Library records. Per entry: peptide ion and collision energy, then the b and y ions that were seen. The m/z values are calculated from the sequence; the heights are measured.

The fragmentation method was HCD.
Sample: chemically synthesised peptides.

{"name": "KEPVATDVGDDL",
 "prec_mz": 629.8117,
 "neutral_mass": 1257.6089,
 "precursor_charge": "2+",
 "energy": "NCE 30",
 "x": [132.102, 247.129, 258.145, 355.198, 362.156, 371.193, 419.177, 420.727, 449.237, 454.266, 506.751, 518.246, 525.303, 564.264, 626.351, 633.273, 734.320, 741.378, 805.357, 840.446, 897.468, 1001.479, 1012.495, 1127.521],
 "relInt": [47, 100, 32, 2, 4, 8, 16, 5, 1, 54, 2, 18, 37, 3, 24, 8, 7, 69, 7, 51, 12, 13, 39, 55],
 "ion": ["y(1)", "y(2)", "b(2)", "b(3)", "y(3)", "b(7)++", "y(4)", "b(8)++", "b(9)++", "b(4)", "b(10)++", "y(5)", "b(5)", "b(11)++", "b(6)", "y(6)", "y(7)", "b(7)", "y(8)", "b(8)", "b(9)", "y(10)", "b(10)", "b(11)"]}

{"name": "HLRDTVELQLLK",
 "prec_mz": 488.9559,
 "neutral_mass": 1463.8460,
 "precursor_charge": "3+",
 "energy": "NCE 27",
 "x": [147.113, 187.144, 251.150, 260.197, 261.643, 312.167, 361.701, 373.281, 426.222, 482.764, 501.340, 546.793, 603.336, 607.859, 614.424, 623.326, 659.878, 664.401, 722.394, 743.466, 851.437, 943.582, 964.521, 1092.580, 1205.664],
 "relInt": [26, 2, 5, 11, 12, 6, 10, 4, 18, 21, 4, 100, 40, 8, 8, 2, 7, 27, 3, 13, 5, 3, 5, 7, 2],
 "ion": ["y(1)", "y(3)++", "b(2)", "y(2)", "b(4)++", "b(5)++", "b(6)++", "y(3)", "b(7)++", "b(8)++", "y(4)", "b(9)++", "b(10)++", "y(10)++", "y(5)", "b(5)", "b(11)++", "y(11)++", "b(6)", "y(6)", "b(7)", "y(8)", "b(8)", "b(9)", "b(10)"]}

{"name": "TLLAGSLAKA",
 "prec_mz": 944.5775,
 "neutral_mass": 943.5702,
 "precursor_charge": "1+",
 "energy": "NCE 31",
 "x": [215.139, 218.150, 289.187, 328.223, 402.271, 543.314, 546.325, 617.362, 727.435, 730.446],
 "relInt": [100, 86, 32, 88, 35, 87, 91, 70, 42, 49],
 "ion": ["b(2)", "y(2)", "y(3)", "b(3)", "y(4)", "b(6)", "y(6)", "y(7)", "b(8)", "y(8)"]}

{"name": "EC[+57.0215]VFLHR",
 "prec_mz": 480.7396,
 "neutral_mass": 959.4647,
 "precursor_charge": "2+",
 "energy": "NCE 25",
 "x": [175.119, 286.669, 290.081, 312.178, 336.203, 389.149, 416.218, 425.262, 536.217, 572.330, 671.399, 786.360, 831.429],
 "relInt": [22, 10, 36, 44, 13, 11, 25, 50, 3, 100, 73, 4, 4],
 "ion": ["y(1)", "y(4)++", "b(2)", "y(2)", "y(5)++", "b(3)", "y(6)++", "y(3)", "b(4)", "y(4)", "y(5)", "b(6)", "y(6)"]}

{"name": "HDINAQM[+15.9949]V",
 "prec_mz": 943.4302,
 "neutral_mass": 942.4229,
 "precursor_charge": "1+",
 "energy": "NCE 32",
 "x": [253.093, 265.122, 366.177, 393.180, 480.220, 551.257, 679.316, 691.344, 826.351],
 "relInt": [79, 19, 51, 7, 53, 100, 78, 8, 20],
 "ion": ["b(2)", "y(2)", "b(3)", "y(3)", "b(4)", "b(5)", "b(6)", "y(6)", "b(7)"]}

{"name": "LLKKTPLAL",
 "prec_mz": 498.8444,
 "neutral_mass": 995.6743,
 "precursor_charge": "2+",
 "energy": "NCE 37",
 "x": [132.102, 203.139, 227.175, 242.186, 292.710, 316.223, 341.237, 355.270, 385.760, 397.779, 413.276, 433.297, 442.302, 483.365, 514.324, 584.413, 642.419, 681.466, 770.513, 794.550, 865.587, 883.598],
 "relInt": [100, 89, 35, 15, 6, 8, 10, 4, 5, 12, 57, 5, 13, 15, 18, 41, 25, 23, 85, 9, 12, 13],
 "ion": ["y(1)", "y(2)", "b(2)", "b(4)++", "b(5)++", "y(3)", "b(6)++", "b(3)", "y(7)++", "b(7)++", "y(4)", "b(8)++", "y(8)++", "b(4)", "y(5)", "b(5)", "y(6)", "b(6)", "y(7)", "b(7)", "b(8)", "y(8)"]}

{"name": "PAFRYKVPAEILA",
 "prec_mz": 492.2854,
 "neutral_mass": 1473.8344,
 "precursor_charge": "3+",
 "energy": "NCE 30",
 "x": [169.097, 203.139, 382.216, 431.750, 472.267, 480.277, 502.295, 515.795, 516.303, 580.317, 635.330, 636.859, 693.401, 763.425, 862.493, 1159.626],
 "relInt": [22, 33, 1, 4, 3, 2, 1, 8, 4, 100, 3, 91, 3, 5, 20, 3],
 "ion": ["b(2)", "y(2)", "b(6)++", "b(7)++", "b(4)", "b(8)++", "y(9)++", "b(9)++", "y(5)", "b(10)++", "b(5)", "b(11)++", "b(12)++", "b(6)", "b(7)", "b(10)"]}

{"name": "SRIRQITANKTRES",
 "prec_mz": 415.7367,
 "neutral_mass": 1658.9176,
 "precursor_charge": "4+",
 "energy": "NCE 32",
 "x": [106.050, 244.140, 246.624, 257.166, 285.843, 310.672, 321.196, 357.224, 367.693, 377.738, 391.194, 423.918, 428.262, 453.736, 463.780, 472.935, 475.951, 492.241, 518.966, 520.802, 524.969, 584.849, 620.336, 734.379, 805.416],
 "relInt": [5, 5, 2, 8, 4, 8, 13, 2, 3, 17, 26, 4, 42, 4, 52, 3, 2, 100, 2, 55, 6, 10, 15, 6, 1],
 "ion": ["y(1)", "b(2)", "y(4)++", "b(4)++", "b(7)+++", "y(5)++", "b(5)++", "b(3)", "y(6)++", "b(6)++", "y(3)", "b(11)+++", "b(7)++", "y(8)++", "b(8)++", "y(12)+++", "b(12)+++", "y(4)", "b(13)+++", "b(9)++", "y(13)+++", "b(10)++", "y(5)", "y(6)", "y(7)"]}

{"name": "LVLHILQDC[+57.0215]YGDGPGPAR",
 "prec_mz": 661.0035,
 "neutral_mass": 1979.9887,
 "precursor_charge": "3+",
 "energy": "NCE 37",
 "x": [175.119, 213.160, 249.145, 343.209, 400.230, 463.303, 466.782, 497.283, 554.305, 576.387, 669.331, 689.471, 726.353, 817.529, 889.416, 932.556, 1049.447, 1092.587],
 "relInt": [15, 12, 14, 18, 20, 30, 4, 34, 100, 39, 18, 17, 58, 4, 24, 16, 4, 11],
 "ion": ["y(1)", "b(2)", "y(5)++", "y(3)", "y(4)", "b(4)", "b(8)++", "y(5)", "y(6)", "b(5)", "y(7)", "b(6)", "y(8)", "b(7)", "y(9)", "b(8)", "y(10)", "b(9)"]}

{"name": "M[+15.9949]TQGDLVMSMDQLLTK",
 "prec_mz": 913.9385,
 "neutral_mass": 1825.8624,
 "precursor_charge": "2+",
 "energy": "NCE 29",
 "x": [147.113, 248.160, 249.090, 361.245, 377.149, 474.329, 549.197, 602.387, 662.281, 697.357, 717.414, 761.350, 848.455, 892.390, 935.487, 1066.527, 1165.596, 1278.680, 1393.707, 1450.728, 1578.787],
 "relInt": [3, 22, 30, 16, 17, 12, 19, 16, 6, 4, 7, 10, 13, 4, 55, 100, 44, 20, 5, 33, 5],
 "ion": ["y(1)", "y(2)", "b(2)", "y(3)", "b(3)", "y(4)", "b(5)", "y(5)", "b(6)", "y(12)++", "y(6)", "b(7)", "y(7)", "b(8)", "y(8)", "y(9)", "y(10)", "y(11)", "y(12)", "y(13)", "y(14)"]}

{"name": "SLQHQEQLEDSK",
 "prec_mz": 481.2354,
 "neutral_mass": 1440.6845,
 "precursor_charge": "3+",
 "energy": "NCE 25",
 "x": [147.113, 201.123, 234.145, 296.153, 329.182, 349.172, 360.182, 362.175, 426.204, 466.241, 478.214, 482.746, 547.267, 557.262, 591.298, 594.299, 604.781, 621.291, 677.833, 719.357, 723.342, 848.400, 851.401, 976.458],
 "relInt": [5, 62, 75, 8, 2, 18, 2, 15, 25, 5, 50, 10, 2, 38, 73, 8, 27, 100, 18, 18, 20, 8, 20, 10],
 "ion": ["y(1)", "b(2)", "y(2)", "y(5)++", "b(3)", "y(3)", "y(6)++", "b(6)++", "b(7)++", "b(4)", "y(4)", "b(8)++", "b(9)++", "y(9)++", "y(5)", "b(5)", "b(10)++", "y(10)++", "y(11)++", "y(6)", "b(6)", "y(7)", "b(7)", "y(8)"]}

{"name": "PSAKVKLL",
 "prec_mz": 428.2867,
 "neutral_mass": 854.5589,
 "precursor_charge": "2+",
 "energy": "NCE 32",
 "x": [132.102, 185.092, 245.186, 256.129, 300.726, 306.197, 336.244, 362.739, 373.281, 379.760, 384.224, 472.349, 483.293, 600.444, 611.388, 671.481, 724.472, 758.513],
 "relInt": [48, 59, 49, 23, 6, 30, 5, 91, 70, 44, 41, 36, 55, 32, 19, 43, 16, 100],
 "ion": ["y(1)", "b(2)", "y(2)", "b(3)", "y(5)++", "b(6)++", "y(6)++", "b(7)++", "y(3)", "y(7)++", "b(4)", "y(4)", "b(5)", "y(5)", "b(6)", "y(6)", "b(7)", "y(7)"]}

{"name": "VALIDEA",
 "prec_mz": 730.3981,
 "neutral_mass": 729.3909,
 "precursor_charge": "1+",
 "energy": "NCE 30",
 "x": [171.113, 219.098, 284.197, 334.124, 397.281, 447.209, 512.308, 560.293, 641.350],
 "relInt": [16, 15, 100, 10, 23, 16, 21, 12, 12],
 "ion": ["b(2)", "y(2)", "b(3)", "y(3)", "b(4)", "y(4)", "b(5)", "y(5)", "b(6)"]}